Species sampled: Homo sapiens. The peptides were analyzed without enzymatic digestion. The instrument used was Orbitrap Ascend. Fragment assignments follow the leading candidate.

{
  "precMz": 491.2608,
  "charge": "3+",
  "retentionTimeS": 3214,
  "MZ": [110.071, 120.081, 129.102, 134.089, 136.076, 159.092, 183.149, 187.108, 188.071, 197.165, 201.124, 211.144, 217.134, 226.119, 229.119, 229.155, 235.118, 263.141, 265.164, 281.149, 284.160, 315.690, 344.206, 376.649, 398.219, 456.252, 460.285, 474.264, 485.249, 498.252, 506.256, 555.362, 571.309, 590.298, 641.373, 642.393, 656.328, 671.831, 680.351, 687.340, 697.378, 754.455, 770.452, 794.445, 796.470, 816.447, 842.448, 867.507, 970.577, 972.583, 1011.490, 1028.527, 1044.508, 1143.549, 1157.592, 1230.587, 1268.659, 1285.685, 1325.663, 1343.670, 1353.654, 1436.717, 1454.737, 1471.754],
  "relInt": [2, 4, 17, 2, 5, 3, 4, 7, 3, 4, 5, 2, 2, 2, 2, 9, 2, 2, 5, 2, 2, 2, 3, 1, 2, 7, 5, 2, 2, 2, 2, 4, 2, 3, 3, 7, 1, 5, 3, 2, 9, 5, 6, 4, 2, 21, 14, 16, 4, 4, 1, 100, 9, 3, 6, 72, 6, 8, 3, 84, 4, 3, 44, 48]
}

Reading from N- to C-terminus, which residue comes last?
It is tryptophan (W).

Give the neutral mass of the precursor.
1470.761 Da, from (m/z − 1.00728) × 3.

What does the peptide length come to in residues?
12 residues.

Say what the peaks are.
159.092	immonium W
201.124	int. LS
229.119	int. EV
344.206	y_5++
506.256	y_8-NH3++
571.309	y_4-NH3
656.328	b_6
816.447	y_6
1028.527	y_8
1143.549	y_9
1230.587	y_10
1325.663	y_11-H2O
1343.670	y_11

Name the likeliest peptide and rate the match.
#1 KLSDPDEVARRW	99%
Further peaks fit a co-eluting peptide: LPQSPIVRA, 2+, precursor 490.80. Ions: b_2 211.144, y_5 555.362, y_6 642.393, y_7 770.452, y_8 867.507